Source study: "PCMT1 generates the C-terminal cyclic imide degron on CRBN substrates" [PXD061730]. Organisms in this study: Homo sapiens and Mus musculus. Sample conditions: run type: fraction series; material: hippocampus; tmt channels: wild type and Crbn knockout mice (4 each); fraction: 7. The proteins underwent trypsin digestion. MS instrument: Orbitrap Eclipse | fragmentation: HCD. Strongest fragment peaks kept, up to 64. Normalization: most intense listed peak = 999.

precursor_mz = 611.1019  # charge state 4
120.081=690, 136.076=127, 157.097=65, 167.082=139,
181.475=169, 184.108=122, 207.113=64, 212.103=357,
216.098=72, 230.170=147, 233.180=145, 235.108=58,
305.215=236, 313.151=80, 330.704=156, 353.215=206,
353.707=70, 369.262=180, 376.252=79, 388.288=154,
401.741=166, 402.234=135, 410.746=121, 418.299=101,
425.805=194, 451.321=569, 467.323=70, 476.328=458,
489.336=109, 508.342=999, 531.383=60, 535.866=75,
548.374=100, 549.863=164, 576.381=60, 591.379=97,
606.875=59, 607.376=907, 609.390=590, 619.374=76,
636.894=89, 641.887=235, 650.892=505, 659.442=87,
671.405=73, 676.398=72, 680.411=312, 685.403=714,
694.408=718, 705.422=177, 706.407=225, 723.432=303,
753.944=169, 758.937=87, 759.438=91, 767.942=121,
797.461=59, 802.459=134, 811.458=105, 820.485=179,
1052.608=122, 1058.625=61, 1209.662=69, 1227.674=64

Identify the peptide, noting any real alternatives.
(tmtpro)-K(tmtpro)LTFDSSFSPNTGK(tmtpro)
How sure: 99%

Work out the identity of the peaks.
120.081 imm(F) | 184.108 int PN-CO | 207.113 int SF-CO | 212.103 int PN | 216.098 int NT | 235.108 int SF | 305.215 intact tag | 313.151 int PNT | 353.215 y4-H2O(2+) | 353.707 y4-NH3(2+) | 369.262 b1(2+) | 401.741 y5-H2O(2+) | 402.234 y5-NH3(2+) | 410.746 y5(2+) | 425.805 b2(2+) | 451.321 y1 | 467.323 b3-H2O(2+) | 476.328 b3(2+) | 508.342 y2 | 549.863 b4(2+) | 591.379 y3-H2O | 607.376 b5(2+) | 609.390 y3 | 641.887 b6-H2O(2+) | 650.892 b6(2+) | 685.403 b7-H2O(2+) | 694.408 b7(2+) | 705.422 y4-H2O | 706.407 y4-NH3 | 723.432 y4 | 758.937 b8-H2O(2+) | 759.438 b8-H2O(2+) 13C | 767.942 b8(2+) | 811.458 b9(2+) | 820.485 y5

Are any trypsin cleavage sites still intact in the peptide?
1; cleavage was missed after K1.